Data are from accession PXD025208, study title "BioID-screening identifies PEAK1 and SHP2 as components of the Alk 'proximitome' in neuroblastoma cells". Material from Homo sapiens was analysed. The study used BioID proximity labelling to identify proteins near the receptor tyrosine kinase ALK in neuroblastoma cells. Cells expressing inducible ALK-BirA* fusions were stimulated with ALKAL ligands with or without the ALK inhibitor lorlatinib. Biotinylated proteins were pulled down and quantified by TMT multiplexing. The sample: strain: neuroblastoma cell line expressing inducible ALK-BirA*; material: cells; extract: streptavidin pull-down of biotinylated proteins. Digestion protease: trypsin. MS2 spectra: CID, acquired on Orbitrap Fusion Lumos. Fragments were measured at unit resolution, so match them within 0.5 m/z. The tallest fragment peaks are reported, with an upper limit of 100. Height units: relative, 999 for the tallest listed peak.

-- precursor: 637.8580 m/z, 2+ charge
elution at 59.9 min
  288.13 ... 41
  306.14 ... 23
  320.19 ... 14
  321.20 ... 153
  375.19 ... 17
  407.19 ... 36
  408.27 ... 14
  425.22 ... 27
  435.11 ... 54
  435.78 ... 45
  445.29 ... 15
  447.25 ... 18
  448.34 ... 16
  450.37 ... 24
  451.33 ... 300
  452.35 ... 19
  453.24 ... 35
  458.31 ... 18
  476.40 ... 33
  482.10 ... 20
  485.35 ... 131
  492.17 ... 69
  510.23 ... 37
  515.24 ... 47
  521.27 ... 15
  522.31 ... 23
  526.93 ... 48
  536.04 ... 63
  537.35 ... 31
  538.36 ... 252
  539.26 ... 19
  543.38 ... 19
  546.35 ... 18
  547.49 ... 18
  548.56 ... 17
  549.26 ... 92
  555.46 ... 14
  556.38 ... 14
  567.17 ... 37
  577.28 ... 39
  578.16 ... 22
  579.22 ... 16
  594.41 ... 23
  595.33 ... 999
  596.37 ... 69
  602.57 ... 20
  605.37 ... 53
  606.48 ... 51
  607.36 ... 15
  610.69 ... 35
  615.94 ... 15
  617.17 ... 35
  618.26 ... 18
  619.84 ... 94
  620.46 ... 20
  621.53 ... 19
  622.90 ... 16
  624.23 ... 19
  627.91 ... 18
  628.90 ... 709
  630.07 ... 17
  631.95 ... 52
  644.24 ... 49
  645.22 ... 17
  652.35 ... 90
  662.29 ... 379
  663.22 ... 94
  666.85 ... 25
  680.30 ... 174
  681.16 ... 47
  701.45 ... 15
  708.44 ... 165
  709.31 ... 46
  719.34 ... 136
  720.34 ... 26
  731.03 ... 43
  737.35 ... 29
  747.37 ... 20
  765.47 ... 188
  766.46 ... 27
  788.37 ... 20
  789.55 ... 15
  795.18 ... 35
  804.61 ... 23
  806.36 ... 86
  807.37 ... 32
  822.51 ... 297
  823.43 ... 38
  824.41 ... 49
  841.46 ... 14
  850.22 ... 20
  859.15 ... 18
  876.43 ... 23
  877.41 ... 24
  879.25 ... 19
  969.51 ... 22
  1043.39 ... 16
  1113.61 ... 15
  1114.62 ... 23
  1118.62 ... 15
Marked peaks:
451.33 y1+
538.36 y2+
595.33 y3+
708.44 y4+
765.47 y5+
822.51 y6+
969.51 y7+
485.35 y7++
306.14 b3+
453.24 b4+
510.23 b5+
567.17 b6+
680.30 b7+
737.35 b8+
824.41 b9+
577.28 y3-H2O+
747.37 y5-H2O+
288.13 b3-H2O+
435.11 b4-H2O+
492.17 b5-H2O+
549.26 b6-H2O+
662.29 b7-H2O+
719.34 b8-H2O+
806.36 b9-H2O+
425.22 a4+
652.35 a7+
628.90 precursor-H2O++
452.35 y1+ 13C
539.26 y2+ 13C
596.37 y3+ 13C
663.22 b7-H2O+ 13C
681.16 b7+ 13C
709.31 y4+ 13C
720.34 b8-H2O+ 13C
766.46 y5+ 13C
807.37 b9-H2O+ 13C
823.43 y6+ 13C
Ranking:
- FGTFGGLGSK(tmtpro), 0.99
Mods: a TMTpro tag on K10
Monoisotopic mass: 1273.6991 Da
Matched intensity: 74%
Protein match: Neuroblast differentiation-associated protein AHNAK (AHNAK, Q09666)
Position in protein: 5822-5831
Organism: Homo sapiens
Observed mass: 1273.701 Da
Stretches of unproven order: F1-T3